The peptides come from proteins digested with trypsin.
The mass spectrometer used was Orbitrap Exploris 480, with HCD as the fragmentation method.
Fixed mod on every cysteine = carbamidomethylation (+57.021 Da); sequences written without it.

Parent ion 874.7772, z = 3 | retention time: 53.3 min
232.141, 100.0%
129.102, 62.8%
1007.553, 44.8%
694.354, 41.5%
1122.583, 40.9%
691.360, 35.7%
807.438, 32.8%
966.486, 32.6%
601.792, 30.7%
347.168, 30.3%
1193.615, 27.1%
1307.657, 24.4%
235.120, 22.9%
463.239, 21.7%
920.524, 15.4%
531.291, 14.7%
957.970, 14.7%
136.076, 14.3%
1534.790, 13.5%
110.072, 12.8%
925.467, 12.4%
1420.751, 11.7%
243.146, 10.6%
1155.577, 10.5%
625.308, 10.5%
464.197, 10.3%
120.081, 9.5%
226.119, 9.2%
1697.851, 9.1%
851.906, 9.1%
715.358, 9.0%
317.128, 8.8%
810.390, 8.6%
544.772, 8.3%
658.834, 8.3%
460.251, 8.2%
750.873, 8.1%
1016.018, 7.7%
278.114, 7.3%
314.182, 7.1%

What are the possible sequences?
KNAMFVPHYNLNAN[Deamidated]SIIYALN[Deamidated]GR [99%]

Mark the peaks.
y2: 232.141
y9: 1007.553
y6: 694.354
y10: 1122.583
b6: 691.360
y7: 807.438
y17²⁺: 966.486
b10²⁺: 601.792
y3: 347.168
y11: 1193.615
y12: 1307.657
internal PH: 235.120
b8²⁺: 463.239
y8: 920.524
y5: 531.291
y17-NH3²⁺: 957.970
Imm-Y: 136.076
y14: 1534.790
Imm-H: 110.072
b8: 925.467
y13: 1420.751
b2: 243.146
internal PHYNL: 625.308
internal NAMF: 464.197
Imm-F: 120.081
b2-NH3: 226.119
y15: 1697.851
b15²⁺: 851.906
b12²⁺: 715.358
internal NAM: 317.128
b9²⁺: 544.772
y4: 460.251
b13²⁺: 750.873
y18²⁺: 1016.018
internal YN: 278.114
b3: 314.182

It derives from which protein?
Glycinin G1 (GY1, P04776, Glycine max), residues 366 to 388 (other genes whose proteins hold it: 1).

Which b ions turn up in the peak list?
b2, b3, b6, b8, b9, b10, b12, b13 and b15.

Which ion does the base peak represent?
m/z 232.141 = y2; the last 2 residues (GR), charge 1+.

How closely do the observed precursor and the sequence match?
The error is +1.4 ppm, given a calculated m/z of 874.7760.